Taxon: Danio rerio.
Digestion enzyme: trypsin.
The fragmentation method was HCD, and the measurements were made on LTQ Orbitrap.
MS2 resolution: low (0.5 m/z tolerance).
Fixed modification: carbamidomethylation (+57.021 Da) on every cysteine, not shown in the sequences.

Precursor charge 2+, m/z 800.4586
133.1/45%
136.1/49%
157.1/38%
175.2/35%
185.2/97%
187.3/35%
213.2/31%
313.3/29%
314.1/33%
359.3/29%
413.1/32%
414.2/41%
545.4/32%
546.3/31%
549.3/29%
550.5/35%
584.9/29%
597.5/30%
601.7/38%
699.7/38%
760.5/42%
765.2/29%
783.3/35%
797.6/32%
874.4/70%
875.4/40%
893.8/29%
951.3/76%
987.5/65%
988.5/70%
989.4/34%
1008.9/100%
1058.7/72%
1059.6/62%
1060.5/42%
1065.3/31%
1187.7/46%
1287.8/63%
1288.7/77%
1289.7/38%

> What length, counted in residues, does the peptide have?
15 residues.

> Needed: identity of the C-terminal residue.
Arginine, symbol R.

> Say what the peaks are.
175.2 is y1 +R, 359.3 is y3 +LA, 545.4 is y5 +SV, 874.4 is y8 +DTL, 987.5 is y9 +L, 1058.7 is y10 +A, 1287.8 is y12 +TQ, 765.2 is y14²⁺ +LQ, 185.2 is b2 +AL, 313.3 is b3 +Q, 414.2 is b4 +T, 584.9 is y11-H2O²⁺, 157.1 is a2 or y1-H2O, 875.4 is y8 iso1

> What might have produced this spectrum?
{"ALQTQALDTLSVLAR": "99%"}

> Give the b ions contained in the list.
b2, b3 and b4.

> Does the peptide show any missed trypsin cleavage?
No, none.

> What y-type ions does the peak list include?
y1, y3, y5, y8, y9, y10, y12 and y14.

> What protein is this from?
Importin-4 isoform X1 (ipo4, A0AC58IRC5), residues 549 to 563.